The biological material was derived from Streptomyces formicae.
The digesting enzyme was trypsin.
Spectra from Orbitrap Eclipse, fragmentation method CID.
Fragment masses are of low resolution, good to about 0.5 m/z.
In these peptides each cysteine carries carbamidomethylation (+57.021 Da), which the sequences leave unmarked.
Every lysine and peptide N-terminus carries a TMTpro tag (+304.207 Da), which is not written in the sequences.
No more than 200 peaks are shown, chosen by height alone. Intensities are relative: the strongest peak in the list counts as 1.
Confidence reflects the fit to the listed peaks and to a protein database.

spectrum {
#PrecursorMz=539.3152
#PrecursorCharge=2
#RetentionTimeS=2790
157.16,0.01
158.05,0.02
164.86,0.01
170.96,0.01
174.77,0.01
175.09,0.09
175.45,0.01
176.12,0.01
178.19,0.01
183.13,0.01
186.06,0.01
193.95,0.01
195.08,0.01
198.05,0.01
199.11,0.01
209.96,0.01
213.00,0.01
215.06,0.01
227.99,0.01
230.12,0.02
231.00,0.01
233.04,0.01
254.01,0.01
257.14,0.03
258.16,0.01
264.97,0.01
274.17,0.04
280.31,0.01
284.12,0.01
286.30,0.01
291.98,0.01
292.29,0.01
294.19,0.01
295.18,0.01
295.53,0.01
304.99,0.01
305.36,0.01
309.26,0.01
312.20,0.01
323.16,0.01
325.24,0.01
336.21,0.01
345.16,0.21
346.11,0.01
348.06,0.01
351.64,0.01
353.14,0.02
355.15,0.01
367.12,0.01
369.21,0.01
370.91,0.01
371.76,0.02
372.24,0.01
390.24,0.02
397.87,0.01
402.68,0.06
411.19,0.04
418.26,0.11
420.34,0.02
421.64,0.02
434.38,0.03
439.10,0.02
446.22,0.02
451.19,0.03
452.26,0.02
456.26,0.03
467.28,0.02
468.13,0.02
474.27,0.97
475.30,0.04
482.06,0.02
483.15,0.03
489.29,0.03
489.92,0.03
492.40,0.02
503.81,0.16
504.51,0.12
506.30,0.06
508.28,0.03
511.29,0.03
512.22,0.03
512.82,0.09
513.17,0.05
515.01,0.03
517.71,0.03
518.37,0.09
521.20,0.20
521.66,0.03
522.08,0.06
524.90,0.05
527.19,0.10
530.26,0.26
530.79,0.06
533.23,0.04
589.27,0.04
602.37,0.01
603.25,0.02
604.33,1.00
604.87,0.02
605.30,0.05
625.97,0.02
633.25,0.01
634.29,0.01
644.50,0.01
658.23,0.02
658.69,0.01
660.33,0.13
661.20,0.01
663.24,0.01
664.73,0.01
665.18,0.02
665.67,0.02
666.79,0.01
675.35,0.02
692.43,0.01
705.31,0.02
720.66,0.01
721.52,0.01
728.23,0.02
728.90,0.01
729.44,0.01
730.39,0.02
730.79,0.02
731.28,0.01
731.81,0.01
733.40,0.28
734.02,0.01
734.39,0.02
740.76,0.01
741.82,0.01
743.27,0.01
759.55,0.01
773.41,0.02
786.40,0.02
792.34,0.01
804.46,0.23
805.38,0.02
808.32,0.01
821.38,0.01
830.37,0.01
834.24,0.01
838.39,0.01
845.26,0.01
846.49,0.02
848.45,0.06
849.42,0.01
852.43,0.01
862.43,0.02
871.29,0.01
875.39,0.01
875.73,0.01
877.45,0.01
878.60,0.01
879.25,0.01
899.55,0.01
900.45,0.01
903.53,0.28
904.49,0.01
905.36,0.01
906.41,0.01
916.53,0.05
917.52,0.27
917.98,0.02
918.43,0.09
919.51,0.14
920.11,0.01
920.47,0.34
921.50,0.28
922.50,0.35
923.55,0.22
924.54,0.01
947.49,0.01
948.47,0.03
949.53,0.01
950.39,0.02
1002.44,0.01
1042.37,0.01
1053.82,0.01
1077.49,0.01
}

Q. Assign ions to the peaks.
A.
y1+	175.09
y2-NH3+	257.14
y2+	274.17
y3+	345.16
a1+	390.24
b1+	418.26
y4-H2O+	456.26
y4+	474.27
y4+ isotope	475.30
b2+	489.29
prec-H2O++	530.26
y5+	589.27
b3+	604.33
y6+	660.33
y6+ isotope	661.20
b4+	733.40
b5-H2O+	786.40
b5+	804.46
b5+ isotope	805.38
b6+	903.53
b6+ isotope	904.49

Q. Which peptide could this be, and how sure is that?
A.
- IADEAVR [99%]

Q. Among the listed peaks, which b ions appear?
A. b1, b2, b3, b4, b5 and b6.